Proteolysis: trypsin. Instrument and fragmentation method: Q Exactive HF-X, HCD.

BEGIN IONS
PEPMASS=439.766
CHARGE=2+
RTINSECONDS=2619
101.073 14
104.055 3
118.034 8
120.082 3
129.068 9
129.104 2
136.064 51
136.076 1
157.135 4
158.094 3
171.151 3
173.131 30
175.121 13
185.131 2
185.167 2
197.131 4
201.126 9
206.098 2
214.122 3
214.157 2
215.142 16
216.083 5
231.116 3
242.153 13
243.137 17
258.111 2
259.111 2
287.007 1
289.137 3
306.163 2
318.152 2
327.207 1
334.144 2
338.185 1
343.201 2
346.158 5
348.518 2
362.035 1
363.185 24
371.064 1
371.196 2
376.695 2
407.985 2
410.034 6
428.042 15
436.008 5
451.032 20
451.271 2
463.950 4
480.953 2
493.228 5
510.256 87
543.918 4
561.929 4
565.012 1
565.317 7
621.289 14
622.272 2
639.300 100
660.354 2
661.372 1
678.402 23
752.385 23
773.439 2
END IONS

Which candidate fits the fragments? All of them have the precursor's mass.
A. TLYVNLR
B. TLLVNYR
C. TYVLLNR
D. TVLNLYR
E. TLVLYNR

Answer: D

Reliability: near certain, 99%
What each peak is: a2 173.131; y5 678.402; y1 175.121; b2 201.126; y4 565.317; y1-NH3 158.094; y3 451.271; y2 338.185; Y immonium 136.076; y5-NH3 661.372
Probable co-eluting peptide: GAIEFGMR, 2+, precursor 440.73. Ions: b2 129.068; b3 242.153; y2 306.163; y3 363.185; b4 371.196; y4 510.256; y5 639.300; y6 752.385